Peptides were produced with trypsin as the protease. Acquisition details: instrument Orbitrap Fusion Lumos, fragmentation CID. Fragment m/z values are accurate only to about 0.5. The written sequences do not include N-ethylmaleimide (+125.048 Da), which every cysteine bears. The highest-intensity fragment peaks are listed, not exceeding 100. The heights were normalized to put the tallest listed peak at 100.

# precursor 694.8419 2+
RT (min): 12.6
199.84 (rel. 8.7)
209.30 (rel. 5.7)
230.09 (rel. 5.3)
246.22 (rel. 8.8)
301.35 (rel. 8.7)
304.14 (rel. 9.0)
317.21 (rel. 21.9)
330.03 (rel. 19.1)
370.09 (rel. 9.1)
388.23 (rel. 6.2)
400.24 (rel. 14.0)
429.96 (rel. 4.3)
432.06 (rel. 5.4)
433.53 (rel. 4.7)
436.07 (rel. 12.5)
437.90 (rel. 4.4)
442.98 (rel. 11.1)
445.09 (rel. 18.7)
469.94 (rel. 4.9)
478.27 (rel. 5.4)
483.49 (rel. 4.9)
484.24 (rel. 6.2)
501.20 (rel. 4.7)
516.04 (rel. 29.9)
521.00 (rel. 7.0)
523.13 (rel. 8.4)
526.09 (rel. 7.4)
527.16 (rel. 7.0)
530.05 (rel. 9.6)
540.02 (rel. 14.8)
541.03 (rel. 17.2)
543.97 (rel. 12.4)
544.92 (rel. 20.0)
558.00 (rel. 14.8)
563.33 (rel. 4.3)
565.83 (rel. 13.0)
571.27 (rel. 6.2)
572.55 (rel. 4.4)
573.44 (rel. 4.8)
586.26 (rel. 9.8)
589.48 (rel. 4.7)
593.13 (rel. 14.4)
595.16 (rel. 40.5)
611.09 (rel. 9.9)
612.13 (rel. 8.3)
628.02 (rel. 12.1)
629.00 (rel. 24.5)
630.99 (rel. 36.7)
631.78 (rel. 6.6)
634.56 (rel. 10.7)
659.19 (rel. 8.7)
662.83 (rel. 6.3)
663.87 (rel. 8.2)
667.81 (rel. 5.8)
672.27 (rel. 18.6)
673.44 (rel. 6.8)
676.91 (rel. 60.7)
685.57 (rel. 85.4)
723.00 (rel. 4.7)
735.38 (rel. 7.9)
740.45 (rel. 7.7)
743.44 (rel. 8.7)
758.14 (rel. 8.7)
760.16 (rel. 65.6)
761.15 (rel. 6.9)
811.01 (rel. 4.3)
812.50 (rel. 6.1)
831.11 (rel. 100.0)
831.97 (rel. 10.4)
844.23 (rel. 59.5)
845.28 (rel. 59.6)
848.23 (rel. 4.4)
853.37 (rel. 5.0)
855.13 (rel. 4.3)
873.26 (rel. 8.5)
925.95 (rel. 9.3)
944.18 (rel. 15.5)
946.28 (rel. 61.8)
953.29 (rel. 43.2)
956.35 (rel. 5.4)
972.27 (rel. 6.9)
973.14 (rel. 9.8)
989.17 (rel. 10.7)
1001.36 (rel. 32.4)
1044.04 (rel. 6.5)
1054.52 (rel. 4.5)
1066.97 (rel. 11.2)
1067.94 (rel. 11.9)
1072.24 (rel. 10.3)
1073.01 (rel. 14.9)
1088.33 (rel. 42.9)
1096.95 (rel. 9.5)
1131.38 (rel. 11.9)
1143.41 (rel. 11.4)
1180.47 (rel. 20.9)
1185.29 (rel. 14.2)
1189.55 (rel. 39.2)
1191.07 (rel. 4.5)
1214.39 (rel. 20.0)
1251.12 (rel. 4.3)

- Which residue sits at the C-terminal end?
  R, that is, arginine.

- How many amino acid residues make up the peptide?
  Its length is 14 residues.

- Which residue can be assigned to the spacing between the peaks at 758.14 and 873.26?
  A residue mass of 115.03, that of aspartate (D), matches the observed gap of 115.12.

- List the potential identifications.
  AQTSGLAEDAQAAR, very strong, 99%

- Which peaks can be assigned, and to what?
  b_2 (199.84) | y_2 (246.22) | y_3 (317.21) | b_4-H2O (370.09) | y_4 or b_5 (445.09) | y_10++ (501.20) | y_5 (516.04) | a_6 (530.05) | b_6-H2O (540.02) | b_6-NH3 (541.03) | y_11++ (544.92) | b_6 (558.00) | y_12++ (595.16) | b_7-H2O (611.09) | b_7 (629.00) | y_6 (630.99) | y_13++ (659.19) | parent-H2O++ (685.57) | b_8 (758.14) | y_7 (760.16) | y_7 M+1 (761.15) | y_8 (831.11) | y_8 M+1 (831.97) | b_9-H2O (855.13) | b_9 (873.26) | b_10 or y_9 (944.18) | y_10 (1001.36) | b_11 (1072.24) | y_11 (1088.33) | b_12 (1143.41) | y_12 (1189.55) | b_13 (1214.39)

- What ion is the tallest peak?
  The ion observed at m/z 831.11 is y_8. It represents the last 8 residues (AEDAQAAR), charge 1+.

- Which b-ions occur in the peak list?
  b2, b6, b7, b8, b9, b11, b12 and b13.